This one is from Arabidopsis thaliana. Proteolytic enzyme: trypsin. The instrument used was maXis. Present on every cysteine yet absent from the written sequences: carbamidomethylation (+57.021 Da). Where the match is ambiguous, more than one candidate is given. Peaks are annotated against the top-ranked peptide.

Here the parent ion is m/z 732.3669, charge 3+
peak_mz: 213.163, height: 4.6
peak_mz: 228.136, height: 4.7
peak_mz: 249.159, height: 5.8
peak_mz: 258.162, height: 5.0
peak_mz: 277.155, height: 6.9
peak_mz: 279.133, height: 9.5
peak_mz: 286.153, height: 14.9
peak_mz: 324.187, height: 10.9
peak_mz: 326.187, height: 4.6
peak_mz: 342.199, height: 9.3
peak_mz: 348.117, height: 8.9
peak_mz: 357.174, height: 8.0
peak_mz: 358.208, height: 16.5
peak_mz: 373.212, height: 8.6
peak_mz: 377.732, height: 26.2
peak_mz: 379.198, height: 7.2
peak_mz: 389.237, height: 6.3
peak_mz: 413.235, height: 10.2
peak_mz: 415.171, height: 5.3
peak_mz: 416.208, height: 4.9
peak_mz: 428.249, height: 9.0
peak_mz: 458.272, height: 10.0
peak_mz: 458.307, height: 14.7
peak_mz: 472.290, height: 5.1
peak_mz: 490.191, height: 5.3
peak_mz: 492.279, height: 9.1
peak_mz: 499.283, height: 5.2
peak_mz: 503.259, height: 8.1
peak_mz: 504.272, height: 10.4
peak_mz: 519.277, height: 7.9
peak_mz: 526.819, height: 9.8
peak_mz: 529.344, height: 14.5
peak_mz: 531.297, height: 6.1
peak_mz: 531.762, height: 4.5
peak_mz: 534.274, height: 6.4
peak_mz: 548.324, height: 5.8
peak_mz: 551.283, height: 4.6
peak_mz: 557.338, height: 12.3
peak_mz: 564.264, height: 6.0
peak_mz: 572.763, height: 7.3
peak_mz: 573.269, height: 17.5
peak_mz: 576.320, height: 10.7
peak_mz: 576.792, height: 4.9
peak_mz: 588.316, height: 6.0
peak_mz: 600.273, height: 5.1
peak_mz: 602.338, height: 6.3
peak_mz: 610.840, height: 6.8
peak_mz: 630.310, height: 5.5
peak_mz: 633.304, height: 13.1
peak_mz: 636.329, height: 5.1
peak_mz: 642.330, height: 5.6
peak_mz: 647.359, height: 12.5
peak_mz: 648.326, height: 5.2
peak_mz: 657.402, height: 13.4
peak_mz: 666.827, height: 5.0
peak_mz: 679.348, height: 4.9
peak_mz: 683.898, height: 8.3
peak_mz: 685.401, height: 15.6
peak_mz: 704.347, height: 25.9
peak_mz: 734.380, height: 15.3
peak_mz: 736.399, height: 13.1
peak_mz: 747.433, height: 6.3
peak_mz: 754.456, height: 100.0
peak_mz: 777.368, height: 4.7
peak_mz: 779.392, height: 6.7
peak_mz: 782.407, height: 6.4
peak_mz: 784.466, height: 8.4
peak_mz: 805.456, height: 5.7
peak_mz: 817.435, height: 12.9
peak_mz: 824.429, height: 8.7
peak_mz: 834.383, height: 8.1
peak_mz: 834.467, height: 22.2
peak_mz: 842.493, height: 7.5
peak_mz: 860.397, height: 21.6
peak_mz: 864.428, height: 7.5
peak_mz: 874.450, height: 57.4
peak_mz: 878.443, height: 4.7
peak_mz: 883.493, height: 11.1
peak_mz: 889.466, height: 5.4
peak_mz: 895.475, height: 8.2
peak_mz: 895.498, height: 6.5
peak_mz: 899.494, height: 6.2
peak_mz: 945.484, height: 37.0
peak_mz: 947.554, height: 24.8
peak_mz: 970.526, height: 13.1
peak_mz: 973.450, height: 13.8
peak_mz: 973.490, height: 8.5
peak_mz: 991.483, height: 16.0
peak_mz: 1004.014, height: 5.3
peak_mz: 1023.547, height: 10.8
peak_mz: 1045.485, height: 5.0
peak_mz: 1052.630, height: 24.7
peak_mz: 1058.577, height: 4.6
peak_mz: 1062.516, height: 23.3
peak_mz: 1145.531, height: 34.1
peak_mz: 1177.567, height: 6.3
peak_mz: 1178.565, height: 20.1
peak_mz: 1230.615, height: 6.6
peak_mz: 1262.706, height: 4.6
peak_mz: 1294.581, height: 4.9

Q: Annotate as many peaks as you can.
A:
  458.31 y4
  529.34 y5 +A
  657.40 y6 +Q
  754.46 y7 +P
  377.73 y7^2
  883.49 y8 +E
  970.53 y9 +S
  277.16 b2 +YL
  519.28 b4 +LE
  648.33 b5 +E
  777.37 b6 +E
  834.38 b7 +G
  1230.62 y11-18
  630.31 b5-18
  1294.58 b11-18
  249.16 a2

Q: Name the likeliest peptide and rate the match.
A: YLLEEEGLDYSEPQAGLLR
Certainty: 0.99

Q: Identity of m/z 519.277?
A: The peak at m/z 519.277 is b4: the first 4 residues (YLLE), charge 1+.

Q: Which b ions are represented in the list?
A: b2, b4, b5, b6 and b7.

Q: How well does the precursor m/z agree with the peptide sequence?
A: Compared with the calculated m/z (732.3671), the error amounts to -0.2 ppm.

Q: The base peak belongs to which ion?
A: m/z 754.456: y7, the last 7 residues (PQAGLLR), charge 1+.